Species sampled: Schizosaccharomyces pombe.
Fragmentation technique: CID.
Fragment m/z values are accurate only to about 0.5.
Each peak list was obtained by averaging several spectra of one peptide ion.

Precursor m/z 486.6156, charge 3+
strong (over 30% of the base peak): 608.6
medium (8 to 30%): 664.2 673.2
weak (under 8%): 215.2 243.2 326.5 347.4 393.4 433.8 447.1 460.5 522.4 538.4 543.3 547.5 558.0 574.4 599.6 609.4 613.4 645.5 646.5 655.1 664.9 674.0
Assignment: LETAREIANILSK, 0.99
Formula: C63H112N18O21
Cleavages seen: 5 of 12
Organism: Schizosaccharomyces pombe
Residues whose order the peaks leave open: A4-I7, N9-K13
Peak identities:
- a2, 215.2
- b2, 243.2
- y10++, 558.0
- y5, 574.4
- y11-H2O++, 599.6
- y11++, 608.6
- y6, 645.5
- y6 isotope, 646.5
- y12-H2O++, 664.2
- y12++, 673.2